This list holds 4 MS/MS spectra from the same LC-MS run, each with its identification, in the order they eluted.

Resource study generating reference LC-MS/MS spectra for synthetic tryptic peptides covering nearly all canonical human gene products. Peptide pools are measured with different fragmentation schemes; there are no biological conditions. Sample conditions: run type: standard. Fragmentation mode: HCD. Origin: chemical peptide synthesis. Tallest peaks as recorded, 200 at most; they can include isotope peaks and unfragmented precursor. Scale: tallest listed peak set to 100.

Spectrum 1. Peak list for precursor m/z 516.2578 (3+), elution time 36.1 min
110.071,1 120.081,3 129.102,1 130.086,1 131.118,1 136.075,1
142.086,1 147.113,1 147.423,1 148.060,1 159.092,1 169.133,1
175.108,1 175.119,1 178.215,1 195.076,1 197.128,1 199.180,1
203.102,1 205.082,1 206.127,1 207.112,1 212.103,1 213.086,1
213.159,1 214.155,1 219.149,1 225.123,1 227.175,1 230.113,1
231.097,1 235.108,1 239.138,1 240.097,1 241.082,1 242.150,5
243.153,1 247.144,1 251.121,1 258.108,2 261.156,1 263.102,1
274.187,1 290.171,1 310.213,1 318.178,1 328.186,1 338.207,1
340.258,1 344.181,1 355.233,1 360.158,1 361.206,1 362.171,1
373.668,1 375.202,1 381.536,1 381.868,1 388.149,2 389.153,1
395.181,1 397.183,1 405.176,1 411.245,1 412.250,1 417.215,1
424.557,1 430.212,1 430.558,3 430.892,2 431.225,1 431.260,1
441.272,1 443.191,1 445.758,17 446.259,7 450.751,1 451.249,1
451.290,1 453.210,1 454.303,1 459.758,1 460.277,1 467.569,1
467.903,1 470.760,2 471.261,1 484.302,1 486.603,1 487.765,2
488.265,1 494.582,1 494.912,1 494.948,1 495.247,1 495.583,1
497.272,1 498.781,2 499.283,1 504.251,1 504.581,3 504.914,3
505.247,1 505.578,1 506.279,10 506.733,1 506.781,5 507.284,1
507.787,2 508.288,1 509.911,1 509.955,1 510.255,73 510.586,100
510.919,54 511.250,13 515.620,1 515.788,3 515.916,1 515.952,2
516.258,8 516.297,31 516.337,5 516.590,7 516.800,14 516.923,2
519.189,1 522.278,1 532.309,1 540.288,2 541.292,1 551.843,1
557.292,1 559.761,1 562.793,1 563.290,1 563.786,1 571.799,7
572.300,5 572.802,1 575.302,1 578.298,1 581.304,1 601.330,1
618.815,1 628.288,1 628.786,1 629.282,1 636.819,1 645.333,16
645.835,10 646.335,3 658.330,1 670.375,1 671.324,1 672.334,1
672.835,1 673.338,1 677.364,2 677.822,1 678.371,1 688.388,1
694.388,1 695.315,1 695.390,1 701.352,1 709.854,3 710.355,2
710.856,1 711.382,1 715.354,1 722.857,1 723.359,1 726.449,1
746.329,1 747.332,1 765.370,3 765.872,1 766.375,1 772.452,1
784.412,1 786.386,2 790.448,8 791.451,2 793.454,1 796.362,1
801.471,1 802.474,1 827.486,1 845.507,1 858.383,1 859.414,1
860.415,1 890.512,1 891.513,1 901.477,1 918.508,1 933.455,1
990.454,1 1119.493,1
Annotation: 110.071 is imm H, 120.081 is imm F, 175.119 is y1, 206.127 is y3 2+, 230.113 is a2, 240.097 is b2-H2O, 241.082 is b2-NH3, 258.108 is b2, 274.187 is y2, 373.668 is b6-NH3 2+, 381.536 is y9 3+, 381.868 is y9 3+ iso1, 388.149 is b3-NH3, 389.153 is b3-NH3 iso1, 405.176 is b3, 411.245 is y3, 412.250 is y3 iso1, 430.212 is b7-NH3 2+, 430.558 is y10 3+, 430.892 is y10 3+ iso1, 431.225 is y10 3+ iso2, 470.760 is y7 2+, 471.261 is y7 2+ iso1, 497.272 is y8-H2O 2+, 506.279 is y8 2+, 506.781 is y8 2+ iso1, 507.284 is y8 2+ iso2, 510.255 is p-H2O 3+, 510.586 is p-NH3 3+, 510.919 is p-NH3 3+ iso1, 511.250 is p-NH3 3+ iso2, 516.258 is p 3+, 516.590 is p 3+ iso1, 516.923 is p 3+ iso2, 519.189 is b4-NH3, 522.278 is y4-H2O, 540.288 is y4, 541.292 is y4 iso1, 559.761 is b9-H2O 2+, 562.793 is y9-H2O 2+, 563.290 is y9-H2O 2+ iso1, 571.799 is y9 2+, 572.300 is y9 2+ iso1, 572.802 is y9 2+ iso2, 628.288 is b10-H2O 2+, 628.786 is b10-NH3 2+, 636.819 is y10-NH3 2+, 645.333 is y10 2+, 645.835 is y10 2+ iso1, 646.335 is y10 2+ iso2, 671.324 is y5, 677.822 is b11-H2O 2+, 709.854 is y11 2+, 710.355 is y11 2+ iso1, 710.856 is y11 2+ iso2, 746.329 is b6-NH3, 747.332 is b6-NH3 iso1, 784.412 is y6, 859.414 is b7-NH3, 860.415 is b7-NH3 iso1, 990.454 is b8-NH3, 1119.493 is b9-NH3
Leading candidate: QEFMARLMEHVR [very strong]
PTMs: none
Chemical formula: C66H107N21O18S2
Calculated mass: 1545.7544 Da
Explained intensity: 68%
Bonds covered: 11 of 11
Stretches of unproven order: none

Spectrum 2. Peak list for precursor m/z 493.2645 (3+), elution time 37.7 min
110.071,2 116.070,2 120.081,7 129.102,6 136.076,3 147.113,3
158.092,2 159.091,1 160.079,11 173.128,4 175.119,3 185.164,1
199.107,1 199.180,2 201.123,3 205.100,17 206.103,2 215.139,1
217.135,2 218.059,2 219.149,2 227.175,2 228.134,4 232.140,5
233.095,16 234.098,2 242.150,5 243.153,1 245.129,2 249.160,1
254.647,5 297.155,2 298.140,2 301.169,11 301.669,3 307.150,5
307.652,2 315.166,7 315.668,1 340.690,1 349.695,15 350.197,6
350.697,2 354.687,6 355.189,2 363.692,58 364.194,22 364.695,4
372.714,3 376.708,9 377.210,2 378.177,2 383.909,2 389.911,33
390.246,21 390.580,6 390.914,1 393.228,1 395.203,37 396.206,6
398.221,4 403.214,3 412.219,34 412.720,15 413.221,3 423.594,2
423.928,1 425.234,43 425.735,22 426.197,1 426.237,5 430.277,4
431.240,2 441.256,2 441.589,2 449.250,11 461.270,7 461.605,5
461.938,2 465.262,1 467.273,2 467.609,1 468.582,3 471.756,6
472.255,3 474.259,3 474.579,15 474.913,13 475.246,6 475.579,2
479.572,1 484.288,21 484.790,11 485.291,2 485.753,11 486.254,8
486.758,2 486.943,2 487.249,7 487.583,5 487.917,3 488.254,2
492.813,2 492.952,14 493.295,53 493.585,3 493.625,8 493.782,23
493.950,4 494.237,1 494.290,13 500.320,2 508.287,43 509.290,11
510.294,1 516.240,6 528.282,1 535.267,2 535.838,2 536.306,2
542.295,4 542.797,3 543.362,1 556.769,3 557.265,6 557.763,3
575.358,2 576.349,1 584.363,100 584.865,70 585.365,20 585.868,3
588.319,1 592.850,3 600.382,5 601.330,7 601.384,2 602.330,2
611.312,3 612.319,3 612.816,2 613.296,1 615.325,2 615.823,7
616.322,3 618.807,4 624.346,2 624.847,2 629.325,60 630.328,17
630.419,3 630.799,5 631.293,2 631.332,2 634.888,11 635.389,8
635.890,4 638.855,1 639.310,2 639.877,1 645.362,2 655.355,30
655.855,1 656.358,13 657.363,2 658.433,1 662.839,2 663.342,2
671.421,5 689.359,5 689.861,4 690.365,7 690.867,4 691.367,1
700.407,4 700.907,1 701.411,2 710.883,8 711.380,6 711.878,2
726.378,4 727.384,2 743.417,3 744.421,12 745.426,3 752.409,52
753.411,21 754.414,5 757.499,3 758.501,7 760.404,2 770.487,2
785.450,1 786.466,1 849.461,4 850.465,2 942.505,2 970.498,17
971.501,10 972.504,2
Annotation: 120.081 is imm F, 136.076 is imm Y, 158.092 is y1-NH3, 175.119 is y1, 217.135 is int. PF-CO, 232.140 is y2, 245.129 is int. PF, 254.647 is y4 2+, 315.166 is b5 2+, 315.668 is b5 2+ iso1, 354.687 is b6-H2O 2+, 355.189 is b6-H2O 2+ iso1, 363.692 is b6 2+, 364.194 is b6 2+ iso1, 364.695 is b6 2+ iso2, 376.708 is y6 2+, 377.210 is y6 2+ iso1, 378.177 is y3-NH3, 395.203 is y3, 396.206 is y3 iso1, 403.214 is b7-H2O 2+, 412.219 is b7 2+, 412.720 is b7 2+ iso1, 413.221 is b7 2+ iso2, 425.234 is y7 2+, 425.735 is y7 2+ iso1, 426.237 is y7 2+ iso2, 485.753 is b8 2+, 486.254 is b8 2+ iso1, 486.758 is b8 2+ iso2, 508.287 is y4, 509.290 is y4 iso1, 510.294 is y4 iso2, 516.240 is b4, 542.295 is b9 2+, 542.797 is b9 2+ iso1, 601.330 is a5, 602.330 is a5 iso1, 611.312 is b5-H2O, 624.346 is y10 2+, 624.847 is y10 2+ iso1, 629.325 is b5, 630.328 is b5 iso1, 655.355 is y5, 656.358 is y5 iso1, 657.363 is y5 iso2, 726.378 is b6, 727.384 is b6 iso1, 752.409 is y6, 753.411 is y6 iso1, 754.414 is y6 iso2, 849.461 is y7, 850.465 is y7 iso1, 942.505 is a8, 970.498 is b8, 971.501 is b8 iso1, 972.504 is b8 iso2
Leading candidate: TERELPPFIYGR [very strong]
PTMs: none
Chemical formula: C68H104N18O19
Calculated mass: 1476.7725 Da
Explained intensity: 43%
Bonds covered: 9 of 11
Stretches of unproven order: T1-E2, R3-E4

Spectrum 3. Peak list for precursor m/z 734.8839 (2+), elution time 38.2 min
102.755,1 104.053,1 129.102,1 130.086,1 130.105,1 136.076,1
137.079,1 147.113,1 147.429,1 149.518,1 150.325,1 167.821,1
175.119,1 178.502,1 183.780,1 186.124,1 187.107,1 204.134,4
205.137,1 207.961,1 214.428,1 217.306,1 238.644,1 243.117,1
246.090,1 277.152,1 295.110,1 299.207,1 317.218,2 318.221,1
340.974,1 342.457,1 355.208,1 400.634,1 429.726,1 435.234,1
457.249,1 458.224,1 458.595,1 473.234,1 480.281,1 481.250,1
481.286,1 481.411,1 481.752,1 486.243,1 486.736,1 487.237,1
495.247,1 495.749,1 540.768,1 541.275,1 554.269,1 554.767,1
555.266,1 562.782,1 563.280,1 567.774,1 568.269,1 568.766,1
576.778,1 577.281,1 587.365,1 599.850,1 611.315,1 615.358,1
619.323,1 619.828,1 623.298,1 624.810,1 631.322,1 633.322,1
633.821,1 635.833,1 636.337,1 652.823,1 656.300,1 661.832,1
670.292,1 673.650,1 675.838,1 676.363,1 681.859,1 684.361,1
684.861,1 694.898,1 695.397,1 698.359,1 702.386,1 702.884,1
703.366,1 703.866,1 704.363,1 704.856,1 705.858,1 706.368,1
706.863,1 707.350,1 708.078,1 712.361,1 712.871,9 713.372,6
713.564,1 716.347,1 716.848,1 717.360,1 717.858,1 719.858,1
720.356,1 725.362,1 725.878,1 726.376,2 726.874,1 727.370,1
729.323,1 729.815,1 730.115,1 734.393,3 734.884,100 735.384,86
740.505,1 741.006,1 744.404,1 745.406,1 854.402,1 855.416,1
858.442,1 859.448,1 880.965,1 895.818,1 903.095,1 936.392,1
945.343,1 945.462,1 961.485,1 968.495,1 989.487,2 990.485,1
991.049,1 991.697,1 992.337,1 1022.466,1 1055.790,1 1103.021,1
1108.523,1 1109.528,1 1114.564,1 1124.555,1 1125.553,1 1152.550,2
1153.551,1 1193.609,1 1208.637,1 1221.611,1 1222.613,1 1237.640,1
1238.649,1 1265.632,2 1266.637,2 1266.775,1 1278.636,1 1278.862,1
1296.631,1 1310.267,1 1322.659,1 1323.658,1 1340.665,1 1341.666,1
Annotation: 104.053 is imm M, 129.102 is y1-H2O, 130.086 is y1-NH3, 130.105 is y1-H2O iso1, 136.076 is imm Y, 137.079 is imm Y iso1, 147.113 is y1, 186.124 is y2-H2O, 187.107 is y2-NH3, 204.134 is y2, 205.137 is y2 iso1, 246.090 is int. NM, 277.152 is int. YI, 295.110 is int. MY, 299.207 is y3-H2O, 317.218 is y3, 318.221 is y3 iso1, 355.208 is b3, 429.726 is b7 2+, 480.281 is y4, 481.286 is y4 iso1, 486.243 is b8-H2O 2+, 486.736 is b8-NH3 2+, 487.237 is b8-NH3 2+ iso1, 495.247 is b8 2+, 495.749 is b8 2+ iso1, 567.774 is b9-H2O 2+, 568.269 is b9-NH3 2+, 568.766 is b9-NH3 2+ iso1, 576.778 is b9 2+, 577.281 is b9 2+ iso1, 587.365 is a5, 611.315 is y5, 615.358 is b5, 624.810 is b10-NH3 2+, 633.322 is b10 2+, 633.821 is b10 2+ iso1, 635.833 is y10 2+, 636.337 is y10 2+ iso1, 652.823 is b11-H2O 2+, 661.832 is b11 2+, 684.361 is y11 2+, 684.861 is y11 2+ iso1, 725.362 is y6, 725.878 is p-H2O 2+, 726.376 is p-NH3 2+, 726.874 is p-NH3 2+ iso1, 727.370 is p-NH3 2+ iso2, 734.884 is p 2+, 735.384 is p 2+ iso1, 744.404 is b6, 745.406 is b6 iso1, 854.402 is y7, 858.442 is b7, 859.448 is b7 iso1, 961.485 is a8, 989.487 is b8, 990.485 is b8 iso1, 1114.564 is y9, 1124.555 is a9, 1125.553 is a9 iso1, 1152.550 is b9, 1153.551 is b9 iso1, 1237.640 is a10, 1238.649 is a10 iso1, 1265.632 is b10, 1266.637 is b10 iso1, 1322.659 is b11, 1323.658 is b11 iso1
Leading candidate: TPRFLENMYIGK [very strong]
PTMs: none
Chemical formula: C67H105N17O18S
Calculated mass: 1467.7544 Da
Explained intensity: 89%
Bonds covered: 10 of 11
Stretches of unproven order: F4-L5

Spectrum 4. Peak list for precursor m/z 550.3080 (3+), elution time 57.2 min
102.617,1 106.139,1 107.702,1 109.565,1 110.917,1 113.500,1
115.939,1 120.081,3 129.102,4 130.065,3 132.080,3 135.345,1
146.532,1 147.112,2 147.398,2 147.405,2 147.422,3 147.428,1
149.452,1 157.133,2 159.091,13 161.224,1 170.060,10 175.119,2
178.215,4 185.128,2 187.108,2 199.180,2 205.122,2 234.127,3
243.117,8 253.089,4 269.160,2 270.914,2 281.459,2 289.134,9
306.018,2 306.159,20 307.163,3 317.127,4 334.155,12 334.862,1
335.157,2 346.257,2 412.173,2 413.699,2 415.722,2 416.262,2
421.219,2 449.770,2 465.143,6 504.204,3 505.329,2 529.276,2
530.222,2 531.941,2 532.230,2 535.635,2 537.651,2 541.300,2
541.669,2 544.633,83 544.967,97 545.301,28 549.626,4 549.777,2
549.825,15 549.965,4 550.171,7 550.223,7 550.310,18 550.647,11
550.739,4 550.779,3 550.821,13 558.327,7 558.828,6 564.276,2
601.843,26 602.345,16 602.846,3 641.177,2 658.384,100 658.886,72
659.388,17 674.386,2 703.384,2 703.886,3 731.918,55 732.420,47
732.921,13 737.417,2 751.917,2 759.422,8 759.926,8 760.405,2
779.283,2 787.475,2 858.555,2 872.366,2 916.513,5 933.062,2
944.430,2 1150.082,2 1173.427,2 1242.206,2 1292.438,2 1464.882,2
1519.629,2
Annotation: 120.081 is imm F, 159.091 is imm W, 175.119 is y1, 306.159 is a2, 307.163 is a2 iso1, 334.155 is b2, 335.157 is b2 iso1, 544.633 is p-NH3 3+, 544.967 is p-NH3 3+ iso1, 545.301 is p-NH3 3+ iso2, 550.310 is p 3+, 550.647 is p 3+ iso1, 558.327 is y8 2+, 558.828 is y8 2+ iso1, 601.843 is y9 2+, 602.345 is y9 2+ iso1, 602.846 is y9 2+ iso2, 658.384 is y10 2+, 658.886 is y10 2+ iso1, 659.388 is y10 2+ iso2, 731.918 is y11 2+, 732.420 is y11 2+ iso1, 732.921 is y11 2+ iso2
Leading candidate: WFLSPRWILQFR [strong]
PTMs: none
Chemical formula: C83H117N21O15
Calculated mass: 1647.9038 Da
Explained intensity: 73%
Bonds covered: 5 of 11
Stretches of unproven order: P5-F11